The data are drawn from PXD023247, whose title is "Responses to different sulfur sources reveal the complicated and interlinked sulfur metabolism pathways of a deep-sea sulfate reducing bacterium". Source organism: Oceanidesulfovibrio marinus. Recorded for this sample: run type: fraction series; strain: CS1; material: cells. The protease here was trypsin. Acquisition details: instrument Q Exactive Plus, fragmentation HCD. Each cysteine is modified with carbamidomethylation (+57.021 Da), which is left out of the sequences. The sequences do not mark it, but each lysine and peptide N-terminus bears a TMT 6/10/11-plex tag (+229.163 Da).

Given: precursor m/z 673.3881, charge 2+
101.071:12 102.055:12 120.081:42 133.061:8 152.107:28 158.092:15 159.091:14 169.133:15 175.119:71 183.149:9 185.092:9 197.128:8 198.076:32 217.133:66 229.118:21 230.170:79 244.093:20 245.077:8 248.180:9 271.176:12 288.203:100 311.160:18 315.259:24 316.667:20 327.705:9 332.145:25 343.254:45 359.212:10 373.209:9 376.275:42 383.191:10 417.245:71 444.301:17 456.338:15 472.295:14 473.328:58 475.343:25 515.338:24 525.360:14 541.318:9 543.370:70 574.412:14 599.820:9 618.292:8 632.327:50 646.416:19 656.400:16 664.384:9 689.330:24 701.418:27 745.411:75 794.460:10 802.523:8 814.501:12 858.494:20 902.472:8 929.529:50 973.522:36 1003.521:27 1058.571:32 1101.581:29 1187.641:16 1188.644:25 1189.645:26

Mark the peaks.
102.06: immonium E | 158.09: y1-NH3 | 159.09: immonium W | 175.12: y1 | 230.17: cleaved tag | 271.18: y2-NH3 | 288.20: y2 | 315.26: a1 | 343.25: b1 | 417.25: y3 | 444.30: b2 | 515.34: b3 | 664.38: precursor-H2O++ | 701.42: b4 | 814.50: b5 | 902.47: y7 | 929.53: b6 | 1003.52: y8 | 1058.57: b7

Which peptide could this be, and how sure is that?
- LTAWIDELR	near certain, 99%

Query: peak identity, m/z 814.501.
m/z 814.501 is due to b5, that is, the first 5 residues (LTAWI), charge 1+.